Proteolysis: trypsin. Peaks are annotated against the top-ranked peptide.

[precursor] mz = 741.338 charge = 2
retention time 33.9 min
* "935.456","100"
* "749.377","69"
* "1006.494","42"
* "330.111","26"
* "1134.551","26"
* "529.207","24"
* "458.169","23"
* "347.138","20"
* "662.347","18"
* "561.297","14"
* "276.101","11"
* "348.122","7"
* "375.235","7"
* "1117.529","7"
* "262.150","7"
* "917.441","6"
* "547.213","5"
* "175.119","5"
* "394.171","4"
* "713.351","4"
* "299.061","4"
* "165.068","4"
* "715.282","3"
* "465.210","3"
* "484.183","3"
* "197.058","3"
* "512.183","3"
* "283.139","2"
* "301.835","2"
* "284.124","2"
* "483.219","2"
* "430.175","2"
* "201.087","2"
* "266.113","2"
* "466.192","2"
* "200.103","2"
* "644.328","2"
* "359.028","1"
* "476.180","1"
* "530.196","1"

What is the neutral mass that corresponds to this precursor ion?
Multiplying (m/z − 1.00728) by 2 gives a neutral mass of 1480.661 Da.

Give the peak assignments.
175.119 y1, 262.150 y2, 375.235 y3, 561.297 y5, 662.347 y6, 749.377 y7, 935.456 y8, 1006.494 y9, 1134.551 y10, 201.087 b2, 348.122 b3, 476.180 b4, 547.213 b5, 917.441 y8-H2O, 1117.529 y10-NH3, 284.124 b3-CH4SO, 330.111 b3-H2O, 458.169 b4-H2O, 483.219 b5-CH4SO, 529.207 b5-H2O, 530.196 b5-NH3, 715.282 b6-H2O, 200.103 QA internal, 276.101 M[+15.9949]Q internal, 347.138 AM[+15.9949]Q internal

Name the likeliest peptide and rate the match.
EAM[+15.9949]QAWSTGELSR (0.99)

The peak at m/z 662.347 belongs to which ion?
That peak, m/z 662.347, is y6: the last 6 residues (TGELSR), charge 1+.

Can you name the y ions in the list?
y1, y2, y3, y5, y6, y7, y8, y9 and y10.